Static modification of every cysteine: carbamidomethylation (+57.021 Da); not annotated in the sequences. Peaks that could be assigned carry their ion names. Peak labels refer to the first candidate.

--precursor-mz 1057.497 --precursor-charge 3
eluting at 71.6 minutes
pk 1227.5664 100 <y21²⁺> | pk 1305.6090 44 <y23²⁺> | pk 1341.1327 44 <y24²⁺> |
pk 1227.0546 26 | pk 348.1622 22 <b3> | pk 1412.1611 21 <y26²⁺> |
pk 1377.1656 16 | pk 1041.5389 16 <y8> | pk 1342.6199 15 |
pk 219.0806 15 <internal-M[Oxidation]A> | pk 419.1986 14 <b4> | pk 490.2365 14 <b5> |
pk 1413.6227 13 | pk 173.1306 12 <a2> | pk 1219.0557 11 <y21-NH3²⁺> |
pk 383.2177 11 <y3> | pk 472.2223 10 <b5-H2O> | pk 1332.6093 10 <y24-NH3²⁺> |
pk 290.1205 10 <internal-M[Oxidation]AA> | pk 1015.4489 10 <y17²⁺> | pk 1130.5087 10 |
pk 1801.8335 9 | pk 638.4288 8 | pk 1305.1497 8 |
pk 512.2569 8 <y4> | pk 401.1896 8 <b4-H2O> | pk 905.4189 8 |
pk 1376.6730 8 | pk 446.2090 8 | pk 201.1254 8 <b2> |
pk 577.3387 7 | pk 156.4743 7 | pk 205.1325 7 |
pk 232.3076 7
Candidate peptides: {"SIM[Oxidation]AAAGVPVVEGYHGEDQSDQCLKEHAR": "good"}
Modified residues: oxidation on M3
Matched intensity: 71%
Protein: Methylcrotonoyl-CoA carboxylase subunit alpha, mitochondrial (MCCC1, Q96RQ3)
Protein positions: 168-196
Observed mass: 3169.469 Da
Residues whose order the peaks leave open: S1-I2, G7-V8, P9-E12, G13-D21, Q22-K25, H27-R29

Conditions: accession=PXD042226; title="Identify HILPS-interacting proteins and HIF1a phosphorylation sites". The sample analysed here came from Homo sapiens. The sample: material: RNA pull-down eluate; treatment: bait: biotinylated antisense HILPS RNA (control). Digestion: trypsin. Setup: Q Exactive, HCD.